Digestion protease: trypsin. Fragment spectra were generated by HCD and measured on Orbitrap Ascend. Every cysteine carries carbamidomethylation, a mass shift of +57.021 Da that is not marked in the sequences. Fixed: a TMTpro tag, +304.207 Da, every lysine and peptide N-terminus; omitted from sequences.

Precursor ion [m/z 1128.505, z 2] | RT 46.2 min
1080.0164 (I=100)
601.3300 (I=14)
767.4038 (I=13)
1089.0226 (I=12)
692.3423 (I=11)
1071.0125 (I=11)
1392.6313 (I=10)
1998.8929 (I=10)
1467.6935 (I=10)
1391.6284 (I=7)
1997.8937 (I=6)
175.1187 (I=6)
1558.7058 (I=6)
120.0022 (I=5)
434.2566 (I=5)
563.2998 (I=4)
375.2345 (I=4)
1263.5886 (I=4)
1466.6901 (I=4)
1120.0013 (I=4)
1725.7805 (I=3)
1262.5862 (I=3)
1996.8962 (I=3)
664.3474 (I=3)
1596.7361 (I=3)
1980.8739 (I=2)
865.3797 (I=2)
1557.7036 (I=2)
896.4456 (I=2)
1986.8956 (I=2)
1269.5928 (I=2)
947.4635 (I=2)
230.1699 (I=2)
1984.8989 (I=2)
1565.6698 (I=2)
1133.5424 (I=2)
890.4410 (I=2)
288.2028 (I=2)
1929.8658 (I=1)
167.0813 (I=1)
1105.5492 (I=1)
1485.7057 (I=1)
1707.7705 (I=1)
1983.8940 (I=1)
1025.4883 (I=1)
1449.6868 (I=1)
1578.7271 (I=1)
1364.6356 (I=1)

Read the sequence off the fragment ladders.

For precursor m/z 1128.505 and charge 2+: neutral mass 2254.995 Da.

From the C-terminus, the y series, with water plus one proton (19.018) as its origin:
y1 175.1187: +156.1009 = R
y2 288.2028: +113.0841 = L/I
y3 375.2345: +87.0317 = S
y5 601.3300: +226.0955 = possibly E + P (order not shown)
y 865.3797: +264.0497 = unidentified residues
Subtracting the last y ion from MH+: 1390.62 = unidentified residues

In the b series, reading runs from the N-terminus and begins at a proton (1.007):
b1 434.2566: +433.2493 = E with the terminal +304.21
b2 563.2998: +129.0432 = E
b3 692.3423: +129.0425 = E
b5 890.4410: +198.0987 = possibly P + T (order not shown)
b6 947.4635: +57.0225 = G
b7 1133.5424: +186.0789 = W
b8 1262.5862: +129.0438 = E
b9 1391.6284: +129.0422 = E

That gives EEE[198.0987]GWEE[264.0497][226.0955]SLR; these steps do not settle the rest. Each L may be isoleucine.

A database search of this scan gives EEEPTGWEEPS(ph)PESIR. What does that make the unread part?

198.0987: PT, 198.100 by calculation
264.0497: PS(ph), 264.051 by calculation
226.0955: PE, 226.095 by calculation
The whole peptide comes to 2254.996 Da, against 2254.995 measured.

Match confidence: 0.99
Interpreted peaks: 175.1187 is y1, 288.2028 is y2, 375.2345 is y3, 434.2566 is b1, 563.2998 is b2, 601.3300 is y5, 664.3474 is a3, 692.3423 is b3, 767.4038 is y7-H3PO4, 865.3797 is y7, 890.4410 is b5, 896.4456 is y8-H3PO4, 947.4635 is b6, 1025.4883 is y9-H3PO4, 1105.5492 is a7, 1133.5424 is b7, 1262.5862 is b8, 1263.5886 is b8 isotope, 1391.6284 is b9, 1392.6313 is b9 isotope, 1466.6901 is y13-H3PO4, 1557.7036 is b11-H3PO4